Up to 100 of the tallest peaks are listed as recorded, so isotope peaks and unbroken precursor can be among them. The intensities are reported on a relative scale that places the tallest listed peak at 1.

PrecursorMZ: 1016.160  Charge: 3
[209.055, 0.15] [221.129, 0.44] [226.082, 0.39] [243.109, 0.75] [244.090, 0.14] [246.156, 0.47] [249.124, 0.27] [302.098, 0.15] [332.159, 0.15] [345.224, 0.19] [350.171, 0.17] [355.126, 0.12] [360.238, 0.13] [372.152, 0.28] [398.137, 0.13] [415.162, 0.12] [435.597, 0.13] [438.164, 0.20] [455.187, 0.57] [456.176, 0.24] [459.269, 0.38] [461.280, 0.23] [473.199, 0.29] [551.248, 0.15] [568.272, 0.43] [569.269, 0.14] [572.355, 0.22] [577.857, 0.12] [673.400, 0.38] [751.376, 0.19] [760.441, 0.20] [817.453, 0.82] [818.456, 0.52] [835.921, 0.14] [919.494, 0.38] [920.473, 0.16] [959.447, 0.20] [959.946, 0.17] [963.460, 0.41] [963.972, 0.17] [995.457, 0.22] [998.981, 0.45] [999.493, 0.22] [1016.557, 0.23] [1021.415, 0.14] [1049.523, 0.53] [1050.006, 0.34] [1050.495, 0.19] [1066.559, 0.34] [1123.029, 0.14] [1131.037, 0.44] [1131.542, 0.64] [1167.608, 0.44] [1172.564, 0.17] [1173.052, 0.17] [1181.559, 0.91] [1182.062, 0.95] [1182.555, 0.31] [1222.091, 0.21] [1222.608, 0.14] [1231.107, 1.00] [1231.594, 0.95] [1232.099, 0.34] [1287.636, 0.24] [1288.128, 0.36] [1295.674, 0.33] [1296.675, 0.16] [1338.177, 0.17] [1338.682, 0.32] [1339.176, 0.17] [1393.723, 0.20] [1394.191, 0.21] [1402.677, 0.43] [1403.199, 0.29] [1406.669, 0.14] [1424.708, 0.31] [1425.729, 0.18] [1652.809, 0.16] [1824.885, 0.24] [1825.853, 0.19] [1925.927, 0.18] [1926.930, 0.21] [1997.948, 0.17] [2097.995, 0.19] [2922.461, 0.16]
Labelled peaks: 221.129 internal TF-CO, 226.082 b2-NH3, 243.109 b2, 249.124 internal TF, 332.159 internal TFT-H2O, 350.171 internal TFT, 355.126 b3-NH3, 360.238 y3, 372.152 b3, 455.187 b4-H2O, 456.176 b4-NH3, 461.280 y4, 473.199 b4, 568.272 b5-H2O, 569.269 b5-H2O iso1, 919.494 y9, 963.460 y18^2+, 998.981 y19^2+, 1049.523 y20^2+, 1066.559 y10, 1131.037 y21^2+, 1131.542 y21^2+ iso1, 1167.608 y11, 1172.564 y22-H2O^2+, 1181.559 y22^2+, 1182.062 y22^2+ iso1, 1182.555 y22^2+ iso2, 1222.091 y23-H2O^2+, 1222.608 b11, 1231.107 y23^2+, 1287.636 y24^2+, 1288.128 y24^2+ iso1, 1295.674 y12, 1296.675 y12 iso1, 1338.177 y25^2+, 1338.682 y25^2+ iso1, 1339.176 y25^2+ iso2, 1394.191 y26-NH3^2+, 1402.677 y26^2+, 1424.708 y13, 1652.809 y15, 1824.885 y17, 1925.927 y18, 1926.930 y18 iso1, 2097.995 y20
Leading candidate: NQETIVTYTATGDDLEQTFTSNGVTGKR [very strong, 99%]
Elemental formula: C128H204N36O50; Calculated mass: 3045.4527 Da; Explained intensity: 62%; Backbone bonds with an ion: 18 of 27; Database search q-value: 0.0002; Protein: SAHS4 (RvY_02365-1, A0A1D1UN89); Species: Ramazzottius varieornatus

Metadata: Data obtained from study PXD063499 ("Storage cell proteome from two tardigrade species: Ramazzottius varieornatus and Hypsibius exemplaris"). Organisms in this study: Ramazzottius varieornatus and Hypsibius exemplaris. Proteins were proteolysed with trypsin. Recorded with HCD fragmentation (instrument: Orbitrap Exploris 480).